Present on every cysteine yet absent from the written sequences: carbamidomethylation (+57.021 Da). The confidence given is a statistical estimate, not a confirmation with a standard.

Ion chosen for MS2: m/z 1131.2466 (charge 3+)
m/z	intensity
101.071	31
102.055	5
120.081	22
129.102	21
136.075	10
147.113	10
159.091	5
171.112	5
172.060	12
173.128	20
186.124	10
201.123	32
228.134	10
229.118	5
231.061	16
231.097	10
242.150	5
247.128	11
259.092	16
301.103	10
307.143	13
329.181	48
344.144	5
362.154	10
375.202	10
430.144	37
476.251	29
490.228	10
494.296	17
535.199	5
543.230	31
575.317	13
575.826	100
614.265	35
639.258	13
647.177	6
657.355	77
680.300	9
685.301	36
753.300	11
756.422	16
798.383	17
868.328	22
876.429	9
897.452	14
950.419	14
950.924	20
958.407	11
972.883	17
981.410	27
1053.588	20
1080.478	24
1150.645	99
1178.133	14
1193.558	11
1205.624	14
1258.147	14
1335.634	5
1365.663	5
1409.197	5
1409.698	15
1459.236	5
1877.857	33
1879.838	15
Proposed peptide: SIQFVDWCPTGFKVGINYQPPTVVPGGDLAK as its M+1 isotope - 90%
Formula: C157H236N38O44S; Calculated monoisotopic mass: 3389.7118 Da; Residues the ladder does not order: S1-I2, D6-W7, P9-Q19, P21-V23, P25-A30
Identified fragments:
101.071	31	imm. Q
102.055	5	unknown
120.081	22	imm. F
129.102	21	y1-H2O
136.075	10	imm. Y
147.113	10	y1
159.091	5	imm. W
171.112	5	int GI
172.060	12	unknown
173.128	20	a2
186.124	10	unknown
201.123	32	b2
228.134	10	int IN
229.118	5	int DL
231.061	16	unknown
231.097	10	unknown
242.150	5	int IQ
247.128	11	unknown
259.092	16	unknown
301.103	10	unknown
307.143	13	unknown
329.181	48	b3
344.144	5	unknown
362.154	10	unknown
375.202	10	int QFV
430.144	37	unknown
476.251	29	b4
490.228	10	int QFVD
494.296	17	int PPTVV
535.199	5	unknown
543.230	31	unknown
575.317	13	b5
575.826	100	y12(2+)
614.265	35	unknown
639.258	13	unknown
647.177	6	unknown
657.355	77	y7
680.300	9	unknown
685.301	36	unknown
753.300	11	unknown
756.422	16	y8
798.383	17	unknown
868.328	22	unknown
876.429	9	b7
897.452	14	unknown
950.419	14	unknown
950.924	20	unknown
958.407	11	unknown
972.883	17	unknown
981.410	27	unknown
1053.588	20	y11
1080.478	24	unknown
1150.645	99	y12
1178.133	14	y23(2+)
1193.558	11	unknown
1205.624	14	unknown
1258.147	14	y24(2+)
1335.634	5	unknown
1365.663	5	unknown
1409.197	5	unknown
1409.698	15	unknown
1459.236	5	unknown
1877.857	33	unknown
1879.838	15	unknown

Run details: Material from Homo sapiens was analysed. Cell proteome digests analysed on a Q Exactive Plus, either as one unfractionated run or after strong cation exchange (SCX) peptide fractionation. Conditions of this sample: method: strong cation exchange fractionation; extract: strong cation exchange peptide fraction; fraction: SCX fraction 2. The protease used was trypsin. Fragmentation | HCD.